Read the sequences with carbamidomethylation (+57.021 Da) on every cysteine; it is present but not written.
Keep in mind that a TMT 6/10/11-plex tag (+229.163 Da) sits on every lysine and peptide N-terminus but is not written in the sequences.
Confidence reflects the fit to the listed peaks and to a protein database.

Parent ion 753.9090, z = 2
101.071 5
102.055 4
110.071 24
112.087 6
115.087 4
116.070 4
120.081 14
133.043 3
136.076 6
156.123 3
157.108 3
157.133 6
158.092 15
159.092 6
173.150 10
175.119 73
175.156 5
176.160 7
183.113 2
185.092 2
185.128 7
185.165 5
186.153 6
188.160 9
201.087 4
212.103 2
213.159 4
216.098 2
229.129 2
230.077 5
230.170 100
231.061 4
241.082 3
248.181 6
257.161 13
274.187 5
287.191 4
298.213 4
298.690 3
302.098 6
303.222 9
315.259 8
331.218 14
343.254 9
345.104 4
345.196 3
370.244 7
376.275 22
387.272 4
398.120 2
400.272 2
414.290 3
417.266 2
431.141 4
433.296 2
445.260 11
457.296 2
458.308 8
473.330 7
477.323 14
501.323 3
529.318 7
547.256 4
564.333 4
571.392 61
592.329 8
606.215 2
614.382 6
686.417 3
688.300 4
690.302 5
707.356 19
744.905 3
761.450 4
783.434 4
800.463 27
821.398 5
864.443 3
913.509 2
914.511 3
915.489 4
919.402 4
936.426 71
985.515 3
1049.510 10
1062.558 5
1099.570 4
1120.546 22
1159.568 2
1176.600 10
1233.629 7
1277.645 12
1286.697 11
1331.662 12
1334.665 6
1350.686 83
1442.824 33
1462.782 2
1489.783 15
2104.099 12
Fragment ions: [(112.09, "imm R-NH3"), (120.08, "imm F"), (157.11, "y1-H2O"), (157.13, "IA-CO internal"), (158.09, "y1-NH3"), (175.12, "y1"), (185.13, "IA internal"), (185.17, "LV-CO internal"), (213.16, "LV internal"), (230.08, "DN internal"), (230.17, "whole tag"), (257.16, "y2-NH3"), (274.19, "y2"), (298.21, "IAL internal"), (303.22, "a1"), (331.22, "b1"), (345.10, "DND internal"), (370.24, "y3-NH3"), (387.27, "y3"), (417.27, "a2"), (445.26, "b2"), (458.31, "y4"), (564.33, "a3"), (571.39, "y5"), (592.33, "b3"), (686.42, "y6"), (707.36, "b4"), (744.91, "precursor-H2O^2+"), (783.43, "y7-NH3"), (800.46, "y7"), (821.40, "b5"), (915.49, "y8"), (919.40, "b6-NH3"), (936.43, "b6"), (1049.51, "b7"), (1062.56, "y9"), (1120.55, "b8"), (1159.57, "y10-NH3"), (1176.60, "y10"), (1233.63, "b9")]
Top candidate: TNFDNDIALVR
ID confidence: firm, 99%
Alternatives: none
PTMs: only the fixed ones | Calculated monoisotopic mass: 1505.8041 Da | Precursor mass error: -0.4 ppm | Share of listed intensity explained: 56% | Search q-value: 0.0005 | Source protein: Complement C1s subcomponent (C1S, P09871) | Species: Homo sapiens | Observed mass: 1505.803 Da

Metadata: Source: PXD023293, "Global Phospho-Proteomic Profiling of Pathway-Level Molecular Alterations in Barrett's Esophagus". The analysed material came from Homo sapiens. Biopsies lysed in 8 M urea, homogenized, reduced/alkylated, trypsin digested, TMT-11plex labelled and pooled; offline reverse-phase fractionation (discovery cohort); TiO2 phosphopeptide enrichment; Easy nLC 1200 nanoflow LC on Q Exactive HF-X, HCD; MaxQuant search. Digestion enzyme: trypsin. Note that the instrument was Q Exactive HF-X. Processing: isotope clusters collapsed and converted to charge 1; other peaks left as measured.